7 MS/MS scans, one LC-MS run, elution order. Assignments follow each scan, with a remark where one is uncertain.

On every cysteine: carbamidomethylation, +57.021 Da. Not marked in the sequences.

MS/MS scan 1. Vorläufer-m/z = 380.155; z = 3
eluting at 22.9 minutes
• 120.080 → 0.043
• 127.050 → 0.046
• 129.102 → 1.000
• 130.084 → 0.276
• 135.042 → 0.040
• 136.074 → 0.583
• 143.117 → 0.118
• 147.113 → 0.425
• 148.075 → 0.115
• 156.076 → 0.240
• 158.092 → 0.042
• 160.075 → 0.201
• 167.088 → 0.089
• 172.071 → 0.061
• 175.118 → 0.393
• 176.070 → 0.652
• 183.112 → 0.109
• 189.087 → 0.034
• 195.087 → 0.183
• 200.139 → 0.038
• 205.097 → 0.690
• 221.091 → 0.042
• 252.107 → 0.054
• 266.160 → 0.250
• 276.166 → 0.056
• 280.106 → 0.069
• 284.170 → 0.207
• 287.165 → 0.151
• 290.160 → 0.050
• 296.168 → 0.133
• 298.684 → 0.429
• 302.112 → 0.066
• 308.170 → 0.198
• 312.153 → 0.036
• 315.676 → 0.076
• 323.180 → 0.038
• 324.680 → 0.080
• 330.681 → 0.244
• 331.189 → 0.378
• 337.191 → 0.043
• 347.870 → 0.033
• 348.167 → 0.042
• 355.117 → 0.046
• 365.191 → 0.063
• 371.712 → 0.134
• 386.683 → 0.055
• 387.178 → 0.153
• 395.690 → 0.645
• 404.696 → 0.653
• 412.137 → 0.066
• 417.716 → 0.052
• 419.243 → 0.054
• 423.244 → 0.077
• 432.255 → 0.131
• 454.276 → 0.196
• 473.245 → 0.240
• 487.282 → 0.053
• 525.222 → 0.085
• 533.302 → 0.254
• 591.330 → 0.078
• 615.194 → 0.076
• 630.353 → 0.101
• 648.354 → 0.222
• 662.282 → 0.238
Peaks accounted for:
- y(1)-H2O, 129.102
- y(1)-NH3, 130.084
- imm Y, 136.074
- y(1), 147.113
- int(GHG), 252.107
- y(2)-H2O, 266.160
- y(2), 284.170
- y(5)²⁺, 296.168
- int(HGI), 308.170
- y(6)²⁺, 324.680
- int(CGH), 355.117
- int(GHGI), 365.191
- y(7)²⁺, 404.696
- int(CGHG), 412.137
- y(4), 454.276
- y(5), 591.330
- y(6), 648.354
Putative IDs:
  S(ph)YCGHGIHK, probability 0.90
  SY(ph)CGHGIHK, probability 0.05
Elemental formula: C45H68N15O16PS | Calculated monoisotopic mass: 1137.4427 Da | Protein: Methionine aminopeptidase 1 (METAP1, P53582) | Protein positions: 290-298 | Order not shown by the fragments: S1-Y2, G6-I7

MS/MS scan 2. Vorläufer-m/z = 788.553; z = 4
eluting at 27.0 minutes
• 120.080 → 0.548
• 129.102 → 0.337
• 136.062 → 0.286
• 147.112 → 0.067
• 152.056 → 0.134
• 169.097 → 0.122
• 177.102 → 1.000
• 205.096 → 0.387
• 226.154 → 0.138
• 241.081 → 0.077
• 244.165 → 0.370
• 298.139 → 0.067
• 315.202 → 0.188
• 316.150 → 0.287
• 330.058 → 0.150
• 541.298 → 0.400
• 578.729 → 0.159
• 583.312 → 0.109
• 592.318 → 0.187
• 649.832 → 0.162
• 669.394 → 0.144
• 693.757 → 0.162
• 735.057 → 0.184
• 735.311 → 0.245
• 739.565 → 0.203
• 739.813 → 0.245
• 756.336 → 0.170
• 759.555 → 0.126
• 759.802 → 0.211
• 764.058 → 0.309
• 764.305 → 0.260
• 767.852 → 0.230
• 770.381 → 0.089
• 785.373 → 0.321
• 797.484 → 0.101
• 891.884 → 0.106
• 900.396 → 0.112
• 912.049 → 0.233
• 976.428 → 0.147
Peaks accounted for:
- imm F, 120.080
- y(1)-H2O, 129.102
- y(1), 147.112
- int(AP), 169.097
- a(2), 177.102
- b(2), 205.096
- y(2)-H2O, 226.154
- y(2), 244.165
- int(PEA), 298.139
- y(3), 315.202
- y(5), 541.298
- b(10)-H3PO4²⁺, 578.729
- y(10)-H2O²⁺, 583.312
- y(10)²⁺, 592.318
- y(11)²⁺, 649.832
- y(6), 669.394
- b(12)-H3PO4²⁺, 693.757
- p-H3PO4⁴⁺, 764.058
- p-H3PO4⁴⁺ iso1, 764.305
- y(14)-H3PO4²⁺, 785.373
- y(7), 797.484
- y(16)-H3PO4²⁺, 900.396
Putative IDs:
  GFEEEHKDS(ph)DDDSS(ph)DDEQEKKPEAPK, probability 0.45
  GFEEEHKDS(ph)DDDS(ph)SDDEQEKKPEAPK, probability 0.45
Protein: Splicing factor 3B subunit 2 (SF3B2, Q13435) | Protein positions: 423-448

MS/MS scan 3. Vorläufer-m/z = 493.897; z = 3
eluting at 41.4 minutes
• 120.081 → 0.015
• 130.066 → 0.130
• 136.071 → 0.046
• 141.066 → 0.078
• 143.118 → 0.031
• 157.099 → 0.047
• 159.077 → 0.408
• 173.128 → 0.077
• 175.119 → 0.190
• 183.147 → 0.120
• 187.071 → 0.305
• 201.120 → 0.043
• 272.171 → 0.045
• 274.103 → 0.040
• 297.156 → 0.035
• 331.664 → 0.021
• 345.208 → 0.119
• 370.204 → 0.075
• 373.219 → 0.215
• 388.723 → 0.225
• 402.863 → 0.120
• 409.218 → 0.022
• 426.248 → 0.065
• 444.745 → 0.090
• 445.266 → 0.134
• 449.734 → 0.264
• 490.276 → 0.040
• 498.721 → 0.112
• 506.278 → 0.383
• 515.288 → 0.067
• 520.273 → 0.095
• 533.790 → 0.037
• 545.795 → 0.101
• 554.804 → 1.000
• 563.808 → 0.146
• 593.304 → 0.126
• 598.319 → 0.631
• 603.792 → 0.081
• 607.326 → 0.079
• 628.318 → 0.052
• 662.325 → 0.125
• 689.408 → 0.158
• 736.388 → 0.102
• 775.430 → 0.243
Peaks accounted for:
- a(2), 159.077
- y(1), 175.119
- b(2), 187.071
- b(3), 274.103
- y(3), 373.219
- y(9)³⁺, 402.863
- y(7)-H3PO4²⁺, 449.734
- y(7)²⁺, 498.721
- y(8)-H3PO4²⁺, 506.278
- y(9)-H3PO4²⁺, 554.804
- y(10)-H3PO4²⁺, 598.319
- y(9)²⁺, 603.792
- y(5)-H3PO4, 628.318
Putative IDs:
  DASPINRWS(ph)PTR, probability 0.98
Elemental formula: C60H95N20O22P | Calculated monoisotopic mass: 1478.6667 Da | Protein: Serine/threonine-protein kinase PRP4 homolog (PRP4K, Q13523) | Protein positions: 429-440 | Order not shown by the fragments: D1-A2, P4-I5, N6-S9, P10-T11

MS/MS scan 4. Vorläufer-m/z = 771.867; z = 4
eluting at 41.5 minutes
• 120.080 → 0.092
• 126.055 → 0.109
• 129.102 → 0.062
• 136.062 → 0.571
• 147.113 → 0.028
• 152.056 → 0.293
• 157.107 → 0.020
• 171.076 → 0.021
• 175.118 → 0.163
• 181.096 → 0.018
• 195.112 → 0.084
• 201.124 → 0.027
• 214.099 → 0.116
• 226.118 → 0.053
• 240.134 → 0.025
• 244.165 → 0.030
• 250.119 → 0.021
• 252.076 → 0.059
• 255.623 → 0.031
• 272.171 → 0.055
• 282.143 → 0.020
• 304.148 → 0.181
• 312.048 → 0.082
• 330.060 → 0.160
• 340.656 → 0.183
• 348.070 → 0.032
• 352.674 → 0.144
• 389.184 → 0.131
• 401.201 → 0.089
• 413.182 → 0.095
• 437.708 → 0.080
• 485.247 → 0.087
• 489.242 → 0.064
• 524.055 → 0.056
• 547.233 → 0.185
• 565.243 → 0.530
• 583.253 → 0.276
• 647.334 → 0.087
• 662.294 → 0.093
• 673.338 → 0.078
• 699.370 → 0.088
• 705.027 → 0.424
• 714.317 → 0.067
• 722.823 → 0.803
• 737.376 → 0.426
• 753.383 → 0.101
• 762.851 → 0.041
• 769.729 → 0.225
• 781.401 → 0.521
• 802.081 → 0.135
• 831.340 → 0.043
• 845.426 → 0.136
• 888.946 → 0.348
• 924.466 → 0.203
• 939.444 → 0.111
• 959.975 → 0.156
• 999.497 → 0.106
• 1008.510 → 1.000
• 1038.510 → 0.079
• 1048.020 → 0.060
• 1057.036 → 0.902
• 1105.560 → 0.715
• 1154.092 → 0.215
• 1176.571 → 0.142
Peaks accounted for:
- imm F, 120.080
- y(1)-H2O, 157.107
- b(2)-H3PO4, 171.076
- y(1), 175.118
- int(PP), 195.112
- int(PAA), 240.134
- int(PPS), 282.143
- int(PPSM), 413.182
- b(6)-H3PO4, 583.253
- y(5), 647.334
- y(20)³⁺, 705.027
- y(21)³⁺, 737.376
- y(22)³⁺, 769.729
- y(14)²⁺, 781.401
- y(23)³⁺, 802.081
- y(15)²⁺, 845.426
- y(16)²⁺, 888.946
- y(17)²⁺, 924.466
- y(18)²⁺, 959.975
- y(19)-H2O²⁺, 999.497
- y(19)²⁺, 1008.510
- y(20)-H2O²⁺, 1048.020
- y(20)²⁺, 1057.036
- y(21)²⁺, 1105.560
- y(22)²⁺, 1154.092
Putative IDs:
  ST(ph)PPSMPPPPPAASQGATRPPSFTPHTHR, probability 0.55
  S(ph)TPPSMPPPPPAASQGATRPPSFTPHTHR, probability 0.25
  STPPS(ph)MPPPPPAASQGATRPPSFTPHTHR, probability 0.20
Protein: Protein CBFA2T3 (CBFA2T3, O75081) | Protein positions: 75-103

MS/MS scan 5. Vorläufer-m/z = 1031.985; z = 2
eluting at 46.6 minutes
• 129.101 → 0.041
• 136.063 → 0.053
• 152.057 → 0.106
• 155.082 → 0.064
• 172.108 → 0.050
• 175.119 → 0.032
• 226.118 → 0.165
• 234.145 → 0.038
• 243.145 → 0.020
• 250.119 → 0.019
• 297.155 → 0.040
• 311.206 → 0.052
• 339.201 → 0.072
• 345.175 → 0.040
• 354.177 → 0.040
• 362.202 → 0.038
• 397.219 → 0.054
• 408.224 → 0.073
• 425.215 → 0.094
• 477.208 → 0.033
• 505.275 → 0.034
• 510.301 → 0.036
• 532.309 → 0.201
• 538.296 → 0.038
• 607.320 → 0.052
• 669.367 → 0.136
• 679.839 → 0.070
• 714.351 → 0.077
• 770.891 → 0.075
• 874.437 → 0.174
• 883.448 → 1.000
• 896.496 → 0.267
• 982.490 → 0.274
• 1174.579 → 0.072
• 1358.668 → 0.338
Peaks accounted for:
- y(1)-H2O, 129.101
- int(PG), 155.082
- a(3), 172.108
- int(GAP), 226.118
- y(2), 234.145
- b(4), 297.155
- int(PGAL), 339.201
- y(3)-NH3, 345.175
- b(5), 354.177
- y(3), 362.202
- a(6), 397.219
- b(6), 425.215
- a(7), 510.301
- y(5), 532.309
- b(7), 538.296
- b(8)-H3PO4, 607.320
- y(6), 669.367
- y(13)²⁺, 679.839
- y(14)-H3PO4²⁺, 714.351
- y(15)-H3PO4²⁺, 770.891
- y(18)-H3PO4²⁺, 883.448
- y(9), 896.496
- y(11), 1174.579
- y(13), 1358.668
Putative IDs:
  AGAPGALS(ph)PSYDGGLHGLQSK, probability 0.99
Elemental formula: C86H136N25O32P | Calculated monoisotopic mass: 2061.9521 Da | Protein: Transcription factor E2-alpha (TCF3, P15923) | Protein positions: 372-392 | Order not shown by the fragments: A1-P4, P9-S10, Y11-D12, G13-L15, G17-L18, S20-K21

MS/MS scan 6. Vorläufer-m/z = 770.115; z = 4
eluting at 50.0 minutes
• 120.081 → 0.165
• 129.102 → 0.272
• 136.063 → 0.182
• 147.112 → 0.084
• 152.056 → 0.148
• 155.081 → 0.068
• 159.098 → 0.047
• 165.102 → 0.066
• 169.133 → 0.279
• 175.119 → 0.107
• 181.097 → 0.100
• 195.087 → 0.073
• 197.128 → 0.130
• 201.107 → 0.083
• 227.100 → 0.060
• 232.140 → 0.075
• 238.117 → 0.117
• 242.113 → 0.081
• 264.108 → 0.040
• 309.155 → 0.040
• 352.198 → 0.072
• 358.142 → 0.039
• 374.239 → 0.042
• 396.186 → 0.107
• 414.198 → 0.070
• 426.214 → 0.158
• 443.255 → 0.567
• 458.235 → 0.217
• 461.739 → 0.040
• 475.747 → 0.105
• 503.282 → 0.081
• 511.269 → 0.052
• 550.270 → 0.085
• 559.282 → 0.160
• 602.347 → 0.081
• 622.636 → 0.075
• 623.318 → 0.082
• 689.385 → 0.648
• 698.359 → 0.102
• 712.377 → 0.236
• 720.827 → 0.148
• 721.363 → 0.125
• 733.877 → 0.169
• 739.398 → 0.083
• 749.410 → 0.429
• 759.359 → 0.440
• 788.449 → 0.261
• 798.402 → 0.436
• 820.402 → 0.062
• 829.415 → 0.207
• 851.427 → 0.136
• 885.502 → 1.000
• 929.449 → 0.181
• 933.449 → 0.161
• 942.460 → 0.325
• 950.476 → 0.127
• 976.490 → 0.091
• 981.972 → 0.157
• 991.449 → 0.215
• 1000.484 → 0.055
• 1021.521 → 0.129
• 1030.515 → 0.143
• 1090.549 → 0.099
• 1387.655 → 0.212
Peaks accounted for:
- y(1)-H2O, 129.102
- y(1), 147.112
- y(3), 374.239
- b(7)²⁺, 426.214
- y(8)²⁺, 443.255
- b(8)²⁺, 475.747
- y(4), 503.282
- b(9)²⁺, 511.269
- y(5), 602.347
- b(5), 623.318
- y(6), 689.385
- y(7), 788.449
- b(7), 851.427
- y(8), 885.502
- b(8)-NH3, 933.449
- b(8), 950.476
- b(18)-H3PO4²⁺, 991.449
- b(9), 1021.521
- b(10)-H3PO4, 1090.549
Putative IDs:
  VKEEHLDVAS(ph)PDKASS(ph)PELPVSVENIK, probability 0.55
  VKEEHLDVASPDKAS(ph)S(ph)PELPVSVENIK, probability 0.25
  VKEEHLDVAS(ph)PDKAS(ph)SPELPVSVENIK, probability 0.20
Protein: Lethal(3)malignant brain tumor-like protein 2 (L3MBTL2, Q969R5) | Protein positions: 674-700

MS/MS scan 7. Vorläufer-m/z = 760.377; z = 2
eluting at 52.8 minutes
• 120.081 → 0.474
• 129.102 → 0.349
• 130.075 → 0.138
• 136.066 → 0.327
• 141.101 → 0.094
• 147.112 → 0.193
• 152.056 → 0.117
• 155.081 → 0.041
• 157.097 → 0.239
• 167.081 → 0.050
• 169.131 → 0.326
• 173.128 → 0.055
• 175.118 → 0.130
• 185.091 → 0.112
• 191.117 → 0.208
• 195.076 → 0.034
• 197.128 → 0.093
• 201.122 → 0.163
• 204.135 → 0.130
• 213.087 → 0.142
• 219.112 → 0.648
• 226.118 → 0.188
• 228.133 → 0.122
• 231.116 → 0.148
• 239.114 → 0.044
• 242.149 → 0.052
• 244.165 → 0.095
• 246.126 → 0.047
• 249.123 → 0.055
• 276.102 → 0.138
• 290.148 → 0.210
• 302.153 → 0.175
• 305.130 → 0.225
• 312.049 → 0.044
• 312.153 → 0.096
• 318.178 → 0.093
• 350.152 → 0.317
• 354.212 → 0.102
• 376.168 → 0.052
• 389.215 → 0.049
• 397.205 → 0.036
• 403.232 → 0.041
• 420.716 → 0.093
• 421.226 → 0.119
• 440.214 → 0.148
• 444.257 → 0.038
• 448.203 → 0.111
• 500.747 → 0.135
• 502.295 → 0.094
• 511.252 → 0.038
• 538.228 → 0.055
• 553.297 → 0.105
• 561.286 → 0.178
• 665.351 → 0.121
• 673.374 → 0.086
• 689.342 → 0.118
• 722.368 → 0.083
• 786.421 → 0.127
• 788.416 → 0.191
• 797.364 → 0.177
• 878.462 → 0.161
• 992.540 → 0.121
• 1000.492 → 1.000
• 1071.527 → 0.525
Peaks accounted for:
- imm F, 120.081
- y(1)-H2O, 129.102
- y(1), 147.112
- int(PD-CO), 185.091
- a(2), 191.117
- y(2), 204.135
- int(PD), 213.087
- b(2), 219.112
- int(VQ), 228.133
- int(MV), 231.116
- int(QI), 242.149
- int(AMV), 302.153
- int(PDV), 312.153
- b(3), 350.152
- int(PDVQ), 440.214
- y(4), 448.203
- y(9)²⁺, 500.747
- int(PDVQI), 553.297
- y(5), 561.286
- y(6), 689.342
- y(7), 788.416
- y(9), 1000.492
- y(10), 1071.527
Putative IDs:
  FAMVAPDVQIEDGK, probability 0.99
Elemental formula: C67H106N16O22S | Calculated monoisotopic mass: 1518.7388 Da | Protein: SUMO-activating enzyme subunit 2 (UBA2, Q9UBT2) | Protein positions: 473-486 | Order not shown by the fragments: F1-A2, P6-D7, E11-D12

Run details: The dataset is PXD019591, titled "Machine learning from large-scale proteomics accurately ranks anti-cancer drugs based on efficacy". The sample comes from Homo sapiens. Proteomic and phosphoproteomic profiling of a panel of AML, esophageal and hepatocellular carcinoma cell lines, each grown in three independent cultures, to train a machine learning model that ranks anti-cancer drugs by efficacy. Runs are basal profiles without drug treatment. Sample conditions: material: cancer cell line. The proteins had been digested by trypsin. The peptides were measured on Q Exactive Plus.